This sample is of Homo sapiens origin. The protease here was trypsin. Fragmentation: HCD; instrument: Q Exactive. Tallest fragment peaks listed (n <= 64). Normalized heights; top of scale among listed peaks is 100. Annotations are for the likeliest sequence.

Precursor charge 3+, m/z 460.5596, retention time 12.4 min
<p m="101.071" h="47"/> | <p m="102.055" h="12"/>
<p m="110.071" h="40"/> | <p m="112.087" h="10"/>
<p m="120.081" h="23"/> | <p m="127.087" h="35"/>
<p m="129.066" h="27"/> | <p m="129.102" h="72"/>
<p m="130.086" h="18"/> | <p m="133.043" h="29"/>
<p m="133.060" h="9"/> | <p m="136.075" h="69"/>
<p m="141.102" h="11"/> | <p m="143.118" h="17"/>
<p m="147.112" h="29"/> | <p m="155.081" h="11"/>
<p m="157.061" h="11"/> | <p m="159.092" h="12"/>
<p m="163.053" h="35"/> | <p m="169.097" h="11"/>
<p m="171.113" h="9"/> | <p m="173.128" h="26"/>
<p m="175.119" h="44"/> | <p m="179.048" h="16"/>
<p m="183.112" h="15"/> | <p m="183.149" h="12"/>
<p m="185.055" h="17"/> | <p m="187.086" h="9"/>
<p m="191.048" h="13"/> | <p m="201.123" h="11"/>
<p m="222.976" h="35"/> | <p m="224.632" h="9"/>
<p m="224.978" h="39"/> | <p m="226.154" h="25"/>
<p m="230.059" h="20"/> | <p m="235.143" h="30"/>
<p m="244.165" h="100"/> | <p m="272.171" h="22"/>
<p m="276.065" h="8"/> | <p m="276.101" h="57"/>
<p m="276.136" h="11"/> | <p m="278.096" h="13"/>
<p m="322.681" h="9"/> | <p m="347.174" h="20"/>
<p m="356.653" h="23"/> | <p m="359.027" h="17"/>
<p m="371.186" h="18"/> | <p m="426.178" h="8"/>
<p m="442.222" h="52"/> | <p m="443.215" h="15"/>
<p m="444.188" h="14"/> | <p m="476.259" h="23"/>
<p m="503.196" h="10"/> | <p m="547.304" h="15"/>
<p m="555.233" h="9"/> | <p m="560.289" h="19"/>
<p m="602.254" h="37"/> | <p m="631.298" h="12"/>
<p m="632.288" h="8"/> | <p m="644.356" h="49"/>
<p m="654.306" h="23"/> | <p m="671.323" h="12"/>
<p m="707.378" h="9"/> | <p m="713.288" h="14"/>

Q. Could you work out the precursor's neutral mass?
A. From (m/z − 1.00728) × 3 we get 1378.657 Da.

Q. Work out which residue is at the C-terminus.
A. Lysine, K.

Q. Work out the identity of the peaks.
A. {"y1 +K": 147.112, "y2 +P": 244.165, "y3 +C": 347.174, "y5 +VN": 560.289, "b2 +KM[+15.9949]": 276.136, "b4 +TV": 476.259, "y1-H2O": 129.102, "y1-NH3": 130.086, "y2-H2O": 226.154, "y4-NH3": 444.188, "y6-NH3": 671.323, "Q immonium": 101.071}

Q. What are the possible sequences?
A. KM[+15.9949]TVTDQVNCPK
Posterior probability: 99%
Competing matches: -

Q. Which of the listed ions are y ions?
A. y1, y2, y3 and y5.

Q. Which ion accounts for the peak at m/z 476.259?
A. The peak at m/z 476.259 is b4: the first 4 residues (KMTV), charge 1+.

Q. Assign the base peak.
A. m/z 244.165 is y2: the last 2 residues (PK), charge 1+.